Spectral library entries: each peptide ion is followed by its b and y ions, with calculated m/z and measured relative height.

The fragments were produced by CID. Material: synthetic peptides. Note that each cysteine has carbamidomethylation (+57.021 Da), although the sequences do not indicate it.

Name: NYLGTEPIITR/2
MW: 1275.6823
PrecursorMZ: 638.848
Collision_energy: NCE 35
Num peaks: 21
276.1666 7 y2
278.1135 25 b2
300.1974 4 y5++
389.2507 8 y3
391.1976 46 b3
415.2425 3 y7++
448.2191 8 b4
500.2953 22 y9++
502.3347 6 y4
549.2667 14 b5
599.3875 48 y5
678.3093 23 b6
728.4301 19 y6
775.3621 13 b7
829.4778 24 y7
886.4993 100 y8
888.4462 9 b8
999.5833 70 y9
1001.5302 13 b9
1102.5779 3 b10
1162.6466 1 y10

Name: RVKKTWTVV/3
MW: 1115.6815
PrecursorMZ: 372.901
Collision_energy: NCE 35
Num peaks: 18
118.0863 17 y1
192.6395 1 b3++
217.1547 2 y2
256.6870 2 b4++
307.2108 1 b5++
367.2158 1 y6++
384.2718 2 b3
400.2505 8 b6++
431.2633 1 y7++
450.7743 15 b7++
500.3085 100 b8++
504.2816 1 y4
512.3667 1 b4
605.3293 1 y5
613.4144 1 b5
733.4243 1 y6
799.4937 2 b6
900.5414 1 b7

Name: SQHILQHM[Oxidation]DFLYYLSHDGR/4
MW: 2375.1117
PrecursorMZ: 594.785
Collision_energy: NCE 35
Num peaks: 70
174.0873 1 y3++
175.1190 1 y1
177.0820 1 b3++
191.0910 1 y5+++
216.0979 7 b2
228.7856 1 y6+++
232.1404 13 y2
242.6168 6 y4++
282.1523 1 b7+++
283.1401 1 y7+++
286.1328 7 y5++
331.1641 2 b8+++
337.4945 1 y8+++
342.6748 3 y6++
347.1674 7 y3
353.1568 7 b3
354.1954 2 b6++
369.5064 2 b9+++
375.1892 1 y9+++
418.5292 2 b10+++
422.7249 7 b7++
424.2065 6 y7++
424.2120 6 y10+++
456.2239 3 b11+++
462.5543 2 y11+++
466.2408 8 b4
484.2263 13 y4
496.2426 5 b8++
505.7382 8 y8++
510.5784 4 b12+++
511.5661 4 y12+++
553.7560 10 b9++
557.2524 19 y13+++
562.2802 11 y9++
564.9328 2 b13+++
571.2583 33 y5
579.3250 100 b5
602.6275 1 b14+++
627.2902 8 b10++
631.6382 3 b15+++
635.8144 9 y10++
637.6333 21 y15+++
683.8323 12 b11++
684.3423 22 y6
693.3279 17 y11++
707.3835 5 b6
715.6668 15 b17+++
734.6740 11 b18+++
763.7005 2 y18+++
765.3639 30 b12++
766.8456 15 y12++
835.3750 12 y13++
844.4424 5 b7
847.4057 32 y7
899.4043 1 y14++
946.9536 2 b15++
955.9464 4 y15++
991.4778 1 b8
1010.4690 3 y8
1015.4831 1 b16++
1101.5073 1 b18++
1106.5048 1 b9
1123.5531 1 y9
1253.5731 1 b10
1270.6215 1 y10
1366.6572 1 b11
1385.6484 1 y11
1532.6838 1 y12
1692.7839 1 b13
1805.8679 1 b14

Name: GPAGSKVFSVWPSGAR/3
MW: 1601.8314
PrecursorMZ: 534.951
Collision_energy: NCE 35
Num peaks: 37
155.0815 1 b2
175.1190 1 y1
226.1186 1 b3
244.1348 18 y5++
246.1561 1 y2
283.1401 1 b4
299.1714 1 b7++
303.1775 5 y3
337.1745 25 y6++
370.1721 2 b5
386.7086 2 y7++
390.2096 9 y4
416.2216 2 b9++
430.2247 2 y8++
465.7558 14 b10++
487.2623 100 y5
498.2671 6 b6
503.7589 4 y9++
553.2931 2 y10++
558.7955 38 b11++
597.3355 4 b7
607.3218 4 b12++
617.3406 1 y11++
660.8566 4 y12++
673.3416 28 y6
679.3486 4 b14++
689.3673 9 y13++
714.8671 1 b15++
724.8859 14 y14++
744.4039 7 b8
772.4100 1 y7
773.4122 1 y15++
831.4359 4 b9
859.4421 1 y8
930.5043 23 b10
1116.5836 9 b11
1213.6365 1 b12

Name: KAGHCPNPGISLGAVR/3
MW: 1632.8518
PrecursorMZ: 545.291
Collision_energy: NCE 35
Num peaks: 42
173.1159 1 y3++
175.1190 2 y1
197.6135 1 b4++
200.1394 1 b2
257.1608 1 b3
258.1686 2 y5++
274.1874 1 y2
277.6288 1 b5++
301.6847 3 y6++
326.1552 1 b6++
345.2245 6 y3
358.2267 2 y7++
383.1767 14 b7++
394.2197 7 b4
402.2459 81 y4
431.7031 8 b8++
435.2638 43 y9++
460.2138 32 b9++
515.3300 26 y5
516.7558 95 b10++
554.2504 7 b5
560.2719 33 b11++
602.3621 100 y6
616.8138 53 b12++
620.8270 12 y12++
645.3246 9 b13++
651.3032 1 b6
680.8431 5 b14++
689.3564 4 y13++
715.4461 21 y7
717.8672 5 y14++
730.3774 5 b15++
765.3461 26 b7
772.4676 9 y8
862.3988 1 b8
869.5203 23 y9
919.4203 3 b9
983.5632 1 y10
1032.5044 2 b10
1080.6160 1 y11
1119.5364 1 b11
1240.6467 1 y12

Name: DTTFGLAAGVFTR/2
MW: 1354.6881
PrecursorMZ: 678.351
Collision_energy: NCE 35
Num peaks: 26
217.0819 1 b2
276.1666 9 y2
318.1296 2 b3
361.2032 1 y7++
417.7452 1 y8++
423.2350 51 y3
465.1980 4 b4
522.2195 26 b5
522.3035 26 y4
570.3140 17 y11++
579.3250 100 y5
620.8379 1 y12++
635.3035 27 b6
650.3621 68 y6
706.3406 29 b7
721.3992 75 y7
777.3777 53 b8
834.3992 29 b9
834.4832 29 y8
891.5047 47 y9
933.4677 35 b10
1038.5731 12 y10
1080.5360 11 b11
1139.6207 2 y11
1181.5837 5 b12
1240.6685 1 y12

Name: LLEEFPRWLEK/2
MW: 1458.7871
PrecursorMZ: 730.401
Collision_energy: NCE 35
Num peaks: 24
227.1754 8 b2
276.1554 6 y2
356.2180 7 b3
366.2136 1 y5++
389.2395 4 y3
414.7400 1 y6++
443.2451 1 b7++
485.2606 10 b4
488.2742 12 y7++
536.2847 2 b8++
552.7955 24 y8++
575.3188 8 y4
632.3290 4 b5
657.3481 2 b10++
731.4199 1 y5
828.4727 100 y6
885.4828 9 b7
975.5411 54 y7
1071.5621 8 b8
1104.5836 29 y8
1184.6462 29 b9
1233.6262 39 y9
1313.6888 34 b10
1346.7103 2 y10

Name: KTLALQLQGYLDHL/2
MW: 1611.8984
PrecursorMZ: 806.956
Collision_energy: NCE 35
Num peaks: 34
230.1499 1 b2
269.1608 13 y2
343.2340 3 b3
384.1878 10 y3
414.2711 8 b4
423.2112 1 y7++
477.2926 1 b9++
497.2718 12 y4
527.3552 24 b5
543.7825 1 y9++
600.3246 2 y10++
615.3663 1 b11++
635.8431 1 y11++
655.4138 16 b6
660.3351 12 y5
672.8797 2 b12++
692.3852 3 y12++
717.3566 62 y6
741.4092 100 b13++
742.9090 9 y13++
768.4978 34 b7
845.4152 22 y7
896.5564 33 b8
953.5778 9 b9
958.4993 65 y8
1086.5579 38 y9
1116.6411 21 b10
1199.6418 39 y10
1229.7252 28 b11
1270.6790 25 y11
1344.7522 55 b12
1383.7631 20 y12
1481.8110 1 b13
1484.8108 17 y13

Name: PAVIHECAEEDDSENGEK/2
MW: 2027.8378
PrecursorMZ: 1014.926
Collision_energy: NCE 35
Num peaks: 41
333.1768 6 y3
381.2496 13 b4
447.2198 24 y4
504.2344 2 b9++
518.3085 34 b5
576.2204 6 y10++
576.2624 6 y5
626.2692 2 b11++
647.3511 47 b6
663.2944 80 y6
691.7543 1 y12++
756.2756 7 y13++
778.3214 62 y7
791.8199 3 b14++
807.3818 29 b7
824.8050 100 y14++
848.8414 3 b15++
877.3521 7 b16++
878.4189 34 b8
881.3470 62 y15++
893.3483 37 y8
930.8812 33 y16++
941.8734 26 b17++
966.3998 17 y17++
1007.4615 28 b9
1022.3909 12 y9
1136.5040 43 b10
1151.4335 35 y10
1222.4706 40 y11
1251.5310 59 b11
1366.5580 90 b12
1382.5012 76 y12
1453.5900 5 b13
1511.5438 73 y13
1582.6326 22 b14
1648.6028 71 y14
1696.6755 10 b15
1753.6970 6 b16
1761.6868 13 y15
1860.7552 1 y16
1882.7396 2 b17

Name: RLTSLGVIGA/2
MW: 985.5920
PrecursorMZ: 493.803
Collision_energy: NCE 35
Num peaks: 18
147.0764 6 y2
260.1605 29 y3
270.1924 2 b2
359.2289 1 y4
364.2267 13 b7++
371.2401 4 b3
416.2504 5 y5
420.7687 100 b8++
449.2794 86 b9++
458.2722 2 b4
529.3344 1 y6
571.3562 6 b5
616.3665 2 y7
628.3777 3 b6
717.4141 1 y8
727.4461 79 b7
840.5302 37 b8
897.5516 1 b9